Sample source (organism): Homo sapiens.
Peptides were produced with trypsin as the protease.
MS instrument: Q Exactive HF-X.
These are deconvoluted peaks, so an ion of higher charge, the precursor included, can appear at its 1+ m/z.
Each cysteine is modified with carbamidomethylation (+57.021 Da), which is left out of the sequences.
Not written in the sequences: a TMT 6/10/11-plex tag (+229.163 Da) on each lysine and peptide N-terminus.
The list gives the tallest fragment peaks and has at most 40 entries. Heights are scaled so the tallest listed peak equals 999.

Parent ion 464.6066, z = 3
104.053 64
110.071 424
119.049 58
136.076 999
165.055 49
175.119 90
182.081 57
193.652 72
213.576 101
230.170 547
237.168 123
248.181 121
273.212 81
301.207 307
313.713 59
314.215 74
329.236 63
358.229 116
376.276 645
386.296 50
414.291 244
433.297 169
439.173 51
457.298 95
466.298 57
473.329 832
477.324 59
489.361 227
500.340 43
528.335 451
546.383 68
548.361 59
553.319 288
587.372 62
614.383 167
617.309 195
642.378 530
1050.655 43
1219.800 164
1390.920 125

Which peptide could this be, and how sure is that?
* AINNYNPK | high, 99%

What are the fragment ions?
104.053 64 unknown
110.071 424 unknown
119.049 58 unknown
136.076 999 imm Y
165.055 49 unknown
175.119 90 unknown
182.081 57 unknown
193.652 72 unknown
213.576 101 unknown
230.170 547 cleaved tag
237.168 123 y2^2
248.181 121 unknown
273.212 81 a1
301.207 307 b1
313.713 59 unknown
314.215 74 unknown
329.236 63 unknown
358.229 116 unknown
376.276 645 y1
386.296 50 a2
414.291 244 b2
433.297 169 unknown
439.173 51 unknown
457.298 95 unknown
466.298 57 unknown
473.329 832 y2
477.324 59 unknown
489.361 227 unknown
500.340 43 a3
528.335 451 b3
546.383 68 unknown
548.361 59 unknown
553.319 288 unknown
587.372 62 y3
614.383 167 a4
617.309 195 unknown
642.378 530 b4
1050.655 43 unknown
1219.800 164 unknown
1390.920 125 unknown

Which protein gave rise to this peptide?
YTH domain-containing family protein 3 (YTHDF3, Q7Z739), residues 400 to 407.

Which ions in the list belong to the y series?
y1, y2 and y3.

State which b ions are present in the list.
b1, b2, b3 and b4.

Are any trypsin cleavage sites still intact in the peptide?
It has none.